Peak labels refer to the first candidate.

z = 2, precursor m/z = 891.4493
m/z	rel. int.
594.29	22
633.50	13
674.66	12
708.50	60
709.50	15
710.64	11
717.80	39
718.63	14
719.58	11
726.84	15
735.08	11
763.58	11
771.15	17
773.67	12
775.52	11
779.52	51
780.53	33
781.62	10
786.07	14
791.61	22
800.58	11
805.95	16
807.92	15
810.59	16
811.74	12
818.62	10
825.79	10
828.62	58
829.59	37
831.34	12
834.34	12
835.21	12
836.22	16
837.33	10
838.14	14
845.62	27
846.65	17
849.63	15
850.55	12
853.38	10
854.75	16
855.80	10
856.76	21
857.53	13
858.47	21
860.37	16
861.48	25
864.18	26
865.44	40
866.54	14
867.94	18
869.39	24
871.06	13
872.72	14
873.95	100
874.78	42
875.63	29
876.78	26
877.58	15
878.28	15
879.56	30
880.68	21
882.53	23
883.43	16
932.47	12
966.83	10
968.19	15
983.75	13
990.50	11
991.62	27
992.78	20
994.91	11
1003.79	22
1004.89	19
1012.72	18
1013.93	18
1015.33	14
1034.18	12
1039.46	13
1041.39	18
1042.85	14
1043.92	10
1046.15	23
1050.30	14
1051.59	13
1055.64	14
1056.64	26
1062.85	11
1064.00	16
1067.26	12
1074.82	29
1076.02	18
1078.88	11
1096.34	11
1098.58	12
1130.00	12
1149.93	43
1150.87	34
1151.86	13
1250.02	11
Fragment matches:
594.29  y(5)+
708.50  y(6)+ +N
779.52  y(7)+ +A
991.62  y(9)+ +VL
1149.93  y(11)+ +SA
633.50  b(6)+
791.61  b(8)+ +SA
1003.79  b(10)+ +VL
1074.82  b(11)+ +A
709.50  y(6)+ isotope
780.53  y(7)+ isotope
992.78  y(9)+ isotope
1076.02  b(11)+ isotope
1150.87  y(11)+ isotope
Ranking:
  ITDFGVSAVLANSM[+15.9949]GQR - firm, 98%
Modifications: oxidation on M14 | Bonds covered: 5 of 16 | Protein match: mitogen-activated protein kinase kinase (NQK-1, D8SYB3) | Observed mass: 1780.884 Da | Residues whose order the peaks leave open: I1-V6, S7-A8, V9-L10, S13-R17

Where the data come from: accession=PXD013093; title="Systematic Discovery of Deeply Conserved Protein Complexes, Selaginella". The biological material was derived from Selaginella moellendorffii. Conditions of this sample: run type: fraction series; material: green tissue; extract: native protein extract, size exclusion chromatography; fraction: SEC fraction 04. Cleaved with trypsin. The instrument was Orbitrap Fusion Lumos. MS2 resolution: low (0.5 m/z tolerance).